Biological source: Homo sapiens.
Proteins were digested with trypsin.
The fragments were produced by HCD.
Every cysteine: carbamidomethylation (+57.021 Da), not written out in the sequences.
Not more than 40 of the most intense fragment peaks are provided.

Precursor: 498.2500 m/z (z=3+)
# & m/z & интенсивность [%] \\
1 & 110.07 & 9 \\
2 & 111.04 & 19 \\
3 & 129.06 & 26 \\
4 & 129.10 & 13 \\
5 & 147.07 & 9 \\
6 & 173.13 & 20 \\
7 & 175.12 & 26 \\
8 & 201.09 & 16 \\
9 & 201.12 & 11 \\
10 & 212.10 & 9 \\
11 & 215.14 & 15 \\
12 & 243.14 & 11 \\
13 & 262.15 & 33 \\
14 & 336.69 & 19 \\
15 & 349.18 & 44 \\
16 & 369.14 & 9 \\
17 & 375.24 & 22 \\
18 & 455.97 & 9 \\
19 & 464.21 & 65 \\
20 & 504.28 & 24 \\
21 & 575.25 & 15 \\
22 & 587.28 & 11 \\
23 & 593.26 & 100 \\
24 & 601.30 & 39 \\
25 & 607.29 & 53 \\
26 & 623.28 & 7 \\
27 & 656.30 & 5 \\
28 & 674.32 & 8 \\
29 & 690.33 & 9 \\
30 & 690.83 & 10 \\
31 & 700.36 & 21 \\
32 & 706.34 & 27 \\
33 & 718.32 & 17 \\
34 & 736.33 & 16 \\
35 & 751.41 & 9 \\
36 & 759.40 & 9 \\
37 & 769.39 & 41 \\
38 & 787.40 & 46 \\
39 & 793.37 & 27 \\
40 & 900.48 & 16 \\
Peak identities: 175.12 (y1+), 262.15 (y2+), 349.18 (y3+), 464.21 (y4+), 593.26 (y5+), 706.34 (y6+), 793.37 (y7+), 690.33 (y12++), 201.12 (b2+), 601.30 (b5+), 700.36 (b6+), 787.40 (b7+), 900.48 (b8+), 575.25 (y5-H2O+), 769.39 (b7-H2O+), 607.29 (b11-H2O++), 173.13 (a2+), 759.40 (a7+), 215.14 (LE-CO internal), 243.14 (LE internal), 690.83 (y12++ isotope)
Likeliest peptide: ISRDEVSLEDSSR (confidence 99%)
Mods: none
Theoretical neutral mass: 1491.7165 Da
Error: +7.8 ppm
Matched intensity: 71%
Bond coverage: 10 of 12
Order taken from the database: R3-E5